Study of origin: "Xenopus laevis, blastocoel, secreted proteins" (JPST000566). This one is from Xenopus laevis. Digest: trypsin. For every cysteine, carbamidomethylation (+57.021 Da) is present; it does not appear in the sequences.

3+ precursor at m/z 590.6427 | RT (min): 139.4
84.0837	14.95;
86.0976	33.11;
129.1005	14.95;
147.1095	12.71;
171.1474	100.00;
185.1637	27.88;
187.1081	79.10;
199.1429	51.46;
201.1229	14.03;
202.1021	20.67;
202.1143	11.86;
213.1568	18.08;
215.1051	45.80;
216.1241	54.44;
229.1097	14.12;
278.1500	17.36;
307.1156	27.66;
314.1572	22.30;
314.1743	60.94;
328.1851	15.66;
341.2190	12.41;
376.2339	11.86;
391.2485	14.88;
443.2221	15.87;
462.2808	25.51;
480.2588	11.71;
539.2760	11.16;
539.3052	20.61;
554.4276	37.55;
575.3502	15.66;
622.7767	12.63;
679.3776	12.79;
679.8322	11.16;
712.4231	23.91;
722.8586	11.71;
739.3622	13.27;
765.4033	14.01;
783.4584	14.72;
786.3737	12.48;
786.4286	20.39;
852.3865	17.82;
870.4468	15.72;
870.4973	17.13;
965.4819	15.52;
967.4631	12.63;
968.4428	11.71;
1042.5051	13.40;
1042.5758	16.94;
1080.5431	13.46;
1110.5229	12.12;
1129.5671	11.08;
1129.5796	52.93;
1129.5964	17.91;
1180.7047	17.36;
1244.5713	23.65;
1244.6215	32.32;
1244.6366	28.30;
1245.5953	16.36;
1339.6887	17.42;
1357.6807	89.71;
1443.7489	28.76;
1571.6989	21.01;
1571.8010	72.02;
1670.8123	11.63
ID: VVDVLDSGDSAHLALMK (secure)
Share of listed intensity explained: 55% | Bonds covered: 15 of 16 | Precursor neutral mass: 1768.906 Da
Fragment matches:
86.0976  imm(L/I)
129.1005  y1-H2O
147.1095  y1
171.1474  a2
185.1637  int(VL-CO)
187.1081  int(VD-CO)
199.1429  b2
213.1568  int(VL)
215.1051  int(VD)
278.1500  y2
314.1743  b3
328.1851  int(DVL)
391.2485  y3
462.2808  y4
575.3502  y5
622.7767  y12++
712.4231  y6
783.4584  y7
786.3737  y15++
870.4973  y8
1042.5051  y10
1129.5671  y11
1244.5713  y12
1245.5953  y12 iso1
1339.6887  y13-H2O
1357.6807  y13
1571.8010  y15
1670.8123  y16